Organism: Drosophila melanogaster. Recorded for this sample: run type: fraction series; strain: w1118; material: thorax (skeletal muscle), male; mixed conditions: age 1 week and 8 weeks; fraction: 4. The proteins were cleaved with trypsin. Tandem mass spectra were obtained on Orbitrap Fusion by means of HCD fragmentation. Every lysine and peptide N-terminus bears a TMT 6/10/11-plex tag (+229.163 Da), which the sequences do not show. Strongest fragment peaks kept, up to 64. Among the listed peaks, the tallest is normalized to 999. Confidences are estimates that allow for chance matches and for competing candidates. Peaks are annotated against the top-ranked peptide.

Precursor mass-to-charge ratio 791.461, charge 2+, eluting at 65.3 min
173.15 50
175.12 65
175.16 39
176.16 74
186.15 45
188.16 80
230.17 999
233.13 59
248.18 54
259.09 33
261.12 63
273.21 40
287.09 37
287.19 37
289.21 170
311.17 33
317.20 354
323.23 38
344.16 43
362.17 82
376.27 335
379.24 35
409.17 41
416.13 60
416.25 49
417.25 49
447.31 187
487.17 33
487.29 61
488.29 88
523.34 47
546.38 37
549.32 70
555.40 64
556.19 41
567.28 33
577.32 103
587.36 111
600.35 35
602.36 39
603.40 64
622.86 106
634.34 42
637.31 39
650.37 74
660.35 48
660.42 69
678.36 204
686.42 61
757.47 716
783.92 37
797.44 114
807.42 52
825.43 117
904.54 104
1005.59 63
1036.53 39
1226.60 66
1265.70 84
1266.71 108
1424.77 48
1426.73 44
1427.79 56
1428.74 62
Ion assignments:
376.27: y1 +K
447.31: y2 +A
546.38: y3 +V
603.40: y4 +G
660.42: y5 +G
757.47: y6 +P
379.24: y6^2
904.54: y7 +F
1005.59: y8 +T
1265.70: y10 +PY
317.20: b1 +S
577.32: b3 +PY
678.36: b4 +T
825.43: b5 +F
1036.53: b8 +PGG
660.35: b4-H2O
807.42: b5-H2O
289.21: a1
549.32: a3
650.37: a4
797.44: a5
233.13: int(PY-CO)
261.12: int(PY)
311.17: int(PGGV)
344.16: int(PYT-H2O)
362.17: int(PYT)
230.17: tag ion
1266.71: y10 iso1
Plausible peptides:
  SPYTFPGGVAK [90%]
Mods: only the fixed ones | Monoisotopic mass: 1580.8968 Da | Explained intensity: 70% | Bond coverage: 9 of 10 | Source protein: Polypeptide N-acetylgalactosaminyltransferase 5 (Pgant5, Q6WV17) | Location: 421-431 | Organism: Drosophila melanogaster | Observed mass: 1580.907 Da | Order taken from the database: P2-Y3